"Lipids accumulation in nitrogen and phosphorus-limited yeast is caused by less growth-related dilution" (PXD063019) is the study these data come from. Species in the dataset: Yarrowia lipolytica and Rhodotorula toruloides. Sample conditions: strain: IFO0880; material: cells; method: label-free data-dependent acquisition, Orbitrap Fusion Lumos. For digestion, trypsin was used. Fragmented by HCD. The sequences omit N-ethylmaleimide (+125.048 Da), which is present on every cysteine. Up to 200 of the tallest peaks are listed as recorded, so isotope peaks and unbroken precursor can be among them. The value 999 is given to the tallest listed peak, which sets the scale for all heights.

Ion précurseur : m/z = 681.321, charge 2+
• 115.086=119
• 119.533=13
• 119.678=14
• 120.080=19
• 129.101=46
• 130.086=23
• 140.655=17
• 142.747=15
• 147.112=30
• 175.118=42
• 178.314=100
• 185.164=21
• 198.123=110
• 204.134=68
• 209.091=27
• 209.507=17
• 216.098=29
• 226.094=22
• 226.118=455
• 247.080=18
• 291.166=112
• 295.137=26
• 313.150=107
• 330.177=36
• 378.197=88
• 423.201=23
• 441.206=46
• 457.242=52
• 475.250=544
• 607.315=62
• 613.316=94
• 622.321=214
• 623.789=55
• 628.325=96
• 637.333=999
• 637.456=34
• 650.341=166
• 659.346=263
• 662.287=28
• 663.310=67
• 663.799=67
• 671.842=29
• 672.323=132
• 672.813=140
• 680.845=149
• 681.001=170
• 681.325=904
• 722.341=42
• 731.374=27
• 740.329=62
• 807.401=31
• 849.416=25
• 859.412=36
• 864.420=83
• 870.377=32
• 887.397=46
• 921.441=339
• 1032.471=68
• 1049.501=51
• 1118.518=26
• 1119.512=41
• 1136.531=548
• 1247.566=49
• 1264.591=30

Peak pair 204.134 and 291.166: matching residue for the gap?
The interval measures 87.032 and matches serine (S), residue mass 87.032.

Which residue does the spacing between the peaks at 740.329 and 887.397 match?
Delta = 147.068; match: phenylalanine (F) (residue mass 147.068).

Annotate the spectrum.
147.11 y_1 +K
204.13 y_2 +G
291.17 y_3 +S
378.20 y_4 +S
475.25 y_5 +P
622.32 y_6 +F
807.40 y_8 +GQ
864.42 y_9 +G
921.44 y_10 +G
1049.50 y_11 +Q
1136.53 y_12 +S
1264.59 y_13 +Q
226.12 b_2 +PQ
313.15 b_3 +S
441.21 b_4 +Q
740.33 b_8
887.40 b_9 +F
129.10 y_1-H2O
130.09 y_1-NH3
457.24 y_5-H2O
1032.47 y_11-NH3
1118.52 y_12-H2O
1119.51 y_12-NH3
1247.57 y_13-NH3
623.79 y_13-H2O++
209.09 b_2-NH3
295.14 b_3-H2O
423.20 b_4-H2O
870.38 b_9-NH3
198.12 a_2
672.32 p-H2O++
672.81 p-NH3++
681.33 p++
216.10 internal QS
120.08 imm(F)

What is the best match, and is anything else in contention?
PQSQGGGQFPSSGK, 90%

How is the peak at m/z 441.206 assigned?
The annotation at m/z 441.206 is b_4, which stands for the first 4 residues (PQSQ), charge 1+.

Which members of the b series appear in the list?
b2, b3, b4, b8 and b9.

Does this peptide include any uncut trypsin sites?
Count: 0.